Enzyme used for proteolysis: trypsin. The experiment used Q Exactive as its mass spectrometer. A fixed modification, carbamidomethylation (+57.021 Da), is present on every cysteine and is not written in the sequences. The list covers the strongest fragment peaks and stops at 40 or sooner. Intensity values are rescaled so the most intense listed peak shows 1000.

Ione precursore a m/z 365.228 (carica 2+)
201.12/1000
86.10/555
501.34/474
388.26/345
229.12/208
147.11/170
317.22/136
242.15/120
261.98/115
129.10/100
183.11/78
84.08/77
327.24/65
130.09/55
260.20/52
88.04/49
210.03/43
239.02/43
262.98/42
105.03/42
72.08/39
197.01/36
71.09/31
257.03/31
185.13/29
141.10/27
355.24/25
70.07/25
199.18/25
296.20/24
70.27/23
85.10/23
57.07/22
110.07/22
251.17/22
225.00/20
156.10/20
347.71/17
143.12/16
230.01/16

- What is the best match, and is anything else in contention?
  DLIAGLK
Certainty: confident
Competing matches: none in contention

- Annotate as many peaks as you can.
  84.08 = imm. K-NH3, 86.10 = imm. L/I, 88.04 = a1, 129.10 = y1-H2O, 130.09 = y1-NH3, 147.11 = y1, 185.13 = internal-IA, 201.12 = a2, 229.12 = b2, 242.15 = internal-IAG, 251.17 = y5 2+, 260.20 = y2, 317.22 = y3, 355.24 = internal-LIAG, 388.26 = y4, 501.34 = y5